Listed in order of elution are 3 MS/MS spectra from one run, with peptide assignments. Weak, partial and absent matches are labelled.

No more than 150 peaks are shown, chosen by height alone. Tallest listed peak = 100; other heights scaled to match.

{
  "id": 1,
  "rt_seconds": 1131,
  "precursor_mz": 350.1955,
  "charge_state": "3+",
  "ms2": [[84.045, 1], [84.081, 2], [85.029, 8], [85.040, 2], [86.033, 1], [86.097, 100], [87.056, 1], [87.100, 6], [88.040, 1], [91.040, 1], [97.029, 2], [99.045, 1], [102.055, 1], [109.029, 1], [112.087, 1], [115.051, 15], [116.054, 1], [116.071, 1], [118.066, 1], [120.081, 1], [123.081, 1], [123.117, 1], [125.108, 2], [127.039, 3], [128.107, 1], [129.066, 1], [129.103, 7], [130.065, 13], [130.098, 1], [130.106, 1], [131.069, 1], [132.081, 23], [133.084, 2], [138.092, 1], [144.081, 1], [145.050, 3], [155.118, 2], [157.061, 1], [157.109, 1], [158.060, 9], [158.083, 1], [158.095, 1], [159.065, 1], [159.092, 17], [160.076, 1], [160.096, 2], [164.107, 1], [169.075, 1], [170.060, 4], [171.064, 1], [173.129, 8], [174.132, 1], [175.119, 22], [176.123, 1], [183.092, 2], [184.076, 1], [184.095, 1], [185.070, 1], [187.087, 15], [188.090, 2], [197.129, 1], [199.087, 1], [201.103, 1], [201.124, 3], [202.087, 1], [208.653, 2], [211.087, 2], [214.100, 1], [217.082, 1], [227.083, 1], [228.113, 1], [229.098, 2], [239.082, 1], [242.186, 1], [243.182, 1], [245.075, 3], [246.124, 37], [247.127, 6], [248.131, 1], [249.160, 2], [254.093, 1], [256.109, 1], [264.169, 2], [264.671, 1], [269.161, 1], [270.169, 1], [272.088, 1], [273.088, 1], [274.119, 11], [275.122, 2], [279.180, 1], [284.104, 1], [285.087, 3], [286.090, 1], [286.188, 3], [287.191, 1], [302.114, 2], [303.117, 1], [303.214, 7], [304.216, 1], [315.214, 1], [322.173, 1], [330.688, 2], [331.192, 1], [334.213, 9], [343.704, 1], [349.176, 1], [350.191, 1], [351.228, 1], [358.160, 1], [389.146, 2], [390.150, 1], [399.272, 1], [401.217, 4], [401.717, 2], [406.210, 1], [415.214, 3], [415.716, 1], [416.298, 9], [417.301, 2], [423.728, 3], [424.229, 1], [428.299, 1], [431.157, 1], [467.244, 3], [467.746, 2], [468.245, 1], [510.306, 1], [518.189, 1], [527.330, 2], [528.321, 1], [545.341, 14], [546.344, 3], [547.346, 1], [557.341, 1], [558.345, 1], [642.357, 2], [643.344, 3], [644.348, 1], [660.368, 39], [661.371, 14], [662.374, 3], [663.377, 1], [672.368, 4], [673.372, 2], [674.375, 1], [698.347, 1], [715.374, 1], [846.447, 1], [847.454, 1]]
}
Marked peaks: 86.097 L/I immonium | 660.368 y5 | 246.124 internal SW-CO | 175.119 y1 | 159.092 W immonium | 661.371 y5 13C | 545.341 y4 | 274.119 internal SW | 416.298 y3 | 173.129 a2 | 303.214 y2 | 247.127 internal SW-CO 13C | 87.100 L/I immonium 13C | 415.214 y6-NH3²⁺ | 546.344 y4 13C | 662.374 y5 13C2 | 643.344 y5-NH3 | 245.075 internal DE | 201.124 b2 | 467.244 y7²⁺ | 423.728 y6²⁺ | 286.188 y2-NH3 | 389.146 internal SWD | 330.688 y5²⁺ | 264.169 y4-H2O²⁺ | 275.122 internal SW 13C | 84.081 K-NH3 immonium | 302.114 internal WD | 160.096 W immonium 13C | 527.330 y4-H2O | 642.357 y5-H2O | 467.746 y7²⁺ 13C | 417.301 y3 13C | 208.653 y3²⁺ | 415.716 y6-NH3²⁺ 13C | 424.229 y6²⁺ 13C | 176.123 y1 13C | 256.109 internal SW-H2O | 399.272 y3-NH3 | 112.087 R-NH3 immonium | 217.082 internal DE-CO | 102.055 E immonium | 242.186 internal IK | 304.216 y2 13C | 158.095 y1-NH3 | 644.348 y5-NH3 13C | 846.447 y6 | 331.192 y5²⁺ 13C | 547.346 y4 13C2 | 264.671 y4-H2O²⁺ 13C | 390.150 internal SWD 13C | 322.173 y5-NH3²⁺ | 84.045 E-H2O immonium | 174.132 a2 13C | 358.160 internal DEI | 663.377 y5 13C3 | 88.040 D immonium | 847.454 y6 13C | 431.157 internal WDE | 248.131 internal SW-CO 13C2 | 518.189 internal SWDE | 468.245 y7²⁺ 13C2 | 157.109 y1-H2O | 287.191 y2-NH3 13C | 303.117 internal WD 13C
Peptide: LSWDEIKR with an M+2 precursor
Confidence: 0.99
Mods: none | Molecular formula: C47H75N13O14 | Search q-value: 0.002 | From protein: Putative Nitrite oxidoreductase, alpha subunit (NITMOv2_4538, A0A0K2GJY5)

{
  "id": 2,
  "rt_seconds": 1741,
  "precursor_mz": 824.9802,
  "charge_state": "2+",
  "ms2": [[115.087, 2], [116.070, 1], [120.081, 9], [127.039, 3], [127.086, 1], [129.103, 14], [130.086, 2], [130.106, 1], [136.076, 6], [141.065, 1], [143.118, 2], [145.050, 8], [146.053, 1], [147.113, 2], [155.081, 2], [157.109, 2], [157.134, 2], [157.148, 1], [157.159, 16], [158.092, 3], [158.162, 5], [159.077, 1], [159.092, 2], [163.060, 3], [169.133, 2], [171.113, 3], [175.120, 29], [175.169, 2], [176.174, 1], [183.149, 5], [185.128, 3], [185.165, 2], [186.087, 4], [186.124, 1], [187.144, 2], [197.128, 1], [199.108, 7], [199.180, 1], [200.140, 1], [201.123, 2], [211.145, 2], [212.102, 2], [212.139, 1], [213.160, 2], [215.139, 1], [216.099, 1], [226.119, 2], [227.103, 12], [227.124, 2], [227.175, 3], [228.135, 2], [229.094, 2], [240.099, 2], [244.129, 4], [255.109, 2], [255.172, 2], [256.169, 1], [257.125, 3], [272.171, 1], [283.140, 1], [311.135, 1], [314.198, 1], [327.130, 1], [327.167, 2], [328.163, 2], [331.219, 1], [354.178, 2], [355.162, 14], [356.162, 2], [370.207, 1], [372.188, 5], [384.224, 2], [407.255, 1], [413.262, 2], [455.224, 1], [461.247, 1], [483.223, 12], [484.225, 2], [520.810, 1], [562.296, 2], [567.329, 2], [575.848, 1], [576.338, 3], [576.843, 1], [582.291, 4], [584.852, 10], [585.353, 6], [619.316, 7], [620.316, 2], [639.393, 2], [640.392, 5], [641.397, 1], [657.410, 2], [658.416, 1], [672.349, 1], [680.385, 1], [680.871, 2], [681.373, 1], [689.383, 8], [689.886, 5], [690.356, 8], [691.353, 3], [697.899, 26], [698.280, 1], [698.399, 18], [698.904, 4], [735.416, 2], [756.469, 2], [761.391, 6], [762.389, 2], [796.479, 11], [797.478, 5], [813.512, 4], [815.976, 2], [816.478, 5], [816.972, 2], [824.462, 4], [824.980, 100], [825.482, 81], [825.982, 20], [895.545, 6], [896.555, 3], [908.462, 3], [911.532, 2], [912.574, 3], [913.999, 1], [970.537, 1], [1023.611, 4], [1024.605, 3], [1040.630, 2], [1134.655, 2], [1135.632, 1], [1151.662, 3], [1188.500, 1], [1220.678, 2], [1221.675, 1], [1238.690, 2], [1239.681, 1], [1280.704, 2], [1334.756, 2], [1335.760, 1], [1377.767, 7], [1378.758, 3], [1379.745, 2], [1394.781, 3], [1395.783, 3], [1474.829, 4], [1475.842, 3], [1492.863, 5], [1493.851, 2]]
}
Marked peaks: 824.980 p²⁺ | 825.482 p²⁺ 13C | 175.120 y1 | 697.899 y12²⁺ | 825.982 p²⁺ 13C2 | 698.399 y12²⁺ 13C | 355.162 internal PEQ | 796.479 y7-NH3 | 584.852 y10²⁺ | 689.383 y12-NH3²⁺ | 1377.767 y12-NH3 | 895.545 y8-NH3 | 585.353 y10²⁺ 13C | 640.392 y5-NH3 | 797.478 y7-NH3 13C | 689.886 y12-NH3²⁺ 13C | 816.478 p-NH3²⁺ | 813.512 y7 | 698.904 y12²⁺ 13C2 | 582.291 internal PEQQV | 1023.611 y9-NH3 | 1474.829 b13 | 576.338 y10-NH3²⁺ | 1151.662 y10-NH3 | 158.092 y1-NH3 | 1394.781 y12 | 1475.842 b13 13C | 227.175 a2 | 896.555 y8-NH3 13C | 912.574 y8 | 1395.783 y12 13C | 413.262 y3-NH3 | 1280.704 y11-NH3 | 815.976 p-H2O²⁺ | 1040.630 y9 | 255.172 b2 | 384.224 internal QVGV | 157.109 y1-H2O | 356.162 internal PEQ 13C | 657.410 y5 | 756.469 y6 | 520.810 y9²⁺ | 331.219 y2 | 576.843 y10-NH3²⁺ 13C | 407.255 y7²⁺ | 641.397 y5-NH3 13C | 314.198 y2-NH3 | 658.416 y5 13C | 370.207 internal VGVN
Peptide: (+27.99)-LIPEQQVGVNIVRR
Confidence: 0.85
Could also be: something unlisted, probability 0.15
Mods: formylation on the N-terminus | Molecular formula: C72H125N23O21 | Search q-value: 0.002 | From protein: Chaperonin GroEL (groEL, A0A0K2G9S5)

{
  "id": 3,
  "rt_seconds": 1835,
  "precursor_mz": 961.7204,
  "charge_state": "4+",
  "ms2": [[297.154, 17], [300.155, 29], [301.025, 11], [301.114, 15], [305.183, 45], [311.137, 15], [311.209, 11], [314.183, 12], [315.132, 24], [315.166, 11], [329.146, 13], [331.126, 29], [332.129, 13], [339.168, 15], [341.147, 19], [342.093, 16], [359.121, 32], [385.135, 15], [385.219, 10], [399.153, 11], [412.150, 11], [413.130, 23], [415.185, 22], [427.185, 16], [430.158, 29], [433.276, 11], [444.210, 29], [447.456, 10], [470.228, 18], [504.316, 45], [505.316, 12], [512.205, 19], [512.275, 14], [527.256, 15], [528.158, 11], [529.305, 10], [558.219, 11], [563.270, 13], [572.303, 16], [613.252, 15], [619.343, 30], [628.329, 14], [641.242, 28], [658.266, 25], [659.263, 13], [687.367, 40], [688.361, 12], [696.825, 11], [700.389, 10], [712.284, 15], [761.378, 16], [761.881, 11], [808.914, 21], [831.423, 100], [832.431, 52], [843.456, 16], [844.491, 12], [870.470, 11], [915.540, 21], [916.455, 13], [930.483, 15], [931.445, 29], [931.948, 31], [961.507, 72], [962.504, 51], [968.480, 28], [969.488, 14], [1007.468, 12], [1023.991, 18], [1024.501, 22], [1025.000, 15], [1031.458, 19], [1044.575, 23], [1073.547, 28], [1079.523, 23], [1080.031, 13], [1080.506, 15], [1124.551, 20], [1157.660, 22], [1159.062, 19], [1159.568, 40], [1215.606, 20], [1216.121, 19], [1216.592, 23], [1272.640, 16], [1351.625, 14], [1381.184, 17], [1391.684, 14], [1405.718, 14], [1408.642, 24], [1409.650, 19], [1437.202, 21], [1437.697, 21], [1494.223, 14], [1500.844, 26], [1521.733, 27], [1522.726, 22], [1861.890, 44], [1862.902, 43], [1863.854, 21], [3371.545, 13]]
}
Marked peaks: 831.423 y8 | 832.431 y8 13C | 504.316 y5 | 305.183 y3 | 1861.890 y17 | 1862.902 y17 13C | 1159.568 y22²⁺ 13C | 359.121 internal DNE | 931.948 y17²⁺ 13C | 619.343 y6 | 931.445 y17²⁺ | 430.158 internal ADNE | 331.126 internal NSE | 444.210 internal INSE | 300.155 b3 | 968.480 y9 | 641.242 b6-NH3 | 1521.733 y14 | 658.266 b6 | 1408.642 y13 | 315.132 internal NEA | 1079.523 y20-NH3²⁺ | 415.185 b4 | 1522.726 y14 13C | 1024.501 y19²⁺ 13C | 1437.202 y27²⁺ | 1437.697 y27²⁺ 13C | 1215.606 y23²⁺ | 512.205 b5-NH3 | 1159.062 y22²⁺ | 1409.650 y13 13C | 341.147 internal PQD | 470.228 y13³⁺ | 1023.991 y19²⁺ | 297.154 internal INS-H2O | 761.378 y14²⁺ | 301.114 internal ADN | 311.137 internal EAQ-H2O | 1025.000 y19²⁺ 13C2 | 712.284 b7-NH3 | 1351.625 y12 | 969.488 y9 13C | 332.129 internal NSE 13C | 1080.031 y20-NH3²⁺ 13C | 329.146 internal EAQ | 314.183 internal QGK | 505.316 y5 13C | 399.153 internal PDDA | 433.276 y4 | 761.881 y14²⁺ 13C | 315.166 internal INS | 385.219 internal AQGK
Peptide: DLADNEAQINSELLAAQGKPQDIGGYYHPDDAKASK with an M+1 precursor
Confidence: 0.80
Could also be: something unlisted, probability 0.20

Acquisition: Taxonomy: Nitrospira moscoviensis. The sample was digested using trypsin. Instrument = Q Exactive.